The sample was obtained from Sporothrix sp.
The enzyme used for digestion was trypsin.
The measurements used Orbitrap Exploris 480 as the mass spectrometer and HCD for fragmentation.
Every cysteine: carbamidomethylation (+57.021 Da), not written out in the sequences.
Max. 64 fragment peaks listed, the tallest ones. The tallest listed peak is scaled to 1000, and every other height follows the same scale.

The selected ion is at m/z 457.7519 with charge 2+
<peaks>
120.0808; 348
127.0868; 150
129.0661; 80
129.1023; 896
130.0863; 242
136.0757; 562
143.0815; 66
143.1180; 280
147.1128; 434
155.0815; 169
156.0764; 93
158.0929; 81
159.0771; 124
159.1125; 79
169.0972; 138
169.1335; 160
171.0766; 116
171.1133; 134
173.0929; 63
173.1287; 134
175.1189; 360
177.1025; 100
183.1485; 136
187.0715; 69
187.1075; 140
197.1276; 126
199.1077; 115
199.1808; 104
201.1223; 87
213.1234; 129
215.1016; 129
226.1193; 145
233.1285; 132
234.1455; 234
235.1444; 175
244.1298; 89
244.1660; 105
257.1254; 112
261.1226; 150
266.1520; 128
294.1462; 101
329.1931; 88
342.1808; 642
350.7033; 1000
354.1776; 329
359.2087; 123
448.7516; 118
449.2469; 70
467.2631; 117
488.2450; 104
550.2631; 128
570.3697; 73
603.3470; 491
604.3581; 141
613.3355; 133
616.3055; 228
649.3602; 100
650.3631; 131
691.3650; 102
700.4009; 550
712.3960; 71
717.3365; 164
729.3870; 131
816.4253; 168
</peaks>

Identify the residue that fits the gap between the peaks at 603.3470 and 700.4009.
Peak-to-peak difference 97.0539; matches proline (P), residue mass 97.0528.

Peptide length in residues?
9 residues.

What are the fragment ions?
* 129.1023 = y1-H2O+
* 130.0863 = y1-NH3+
* 147.1128 = y1+
* 187.1075 = a2+
* 215.1016 = b2+
* 226.1193 = internal PGA
* 234.1455 = y2+
* 257.1254 = internal GAQ
* 294.1462 = b3-H2O+
* 350.7033 = y7++
* 354.1776 = internal PGAQ
* 467.2631 = internal PGAQI
* 550.2631 = b6-H2O+
* 603.3470 = y6+
* 700.4009 = y7+

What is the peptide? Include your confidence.
(ac)-ATPGAQISK - 0.95

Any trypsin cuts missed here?
No missed sites.

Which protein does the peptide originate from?
40S ribosomal protein S3 (RPS3, A0ABP0DY83, Sporothrix epigloea), residues 2 to 10.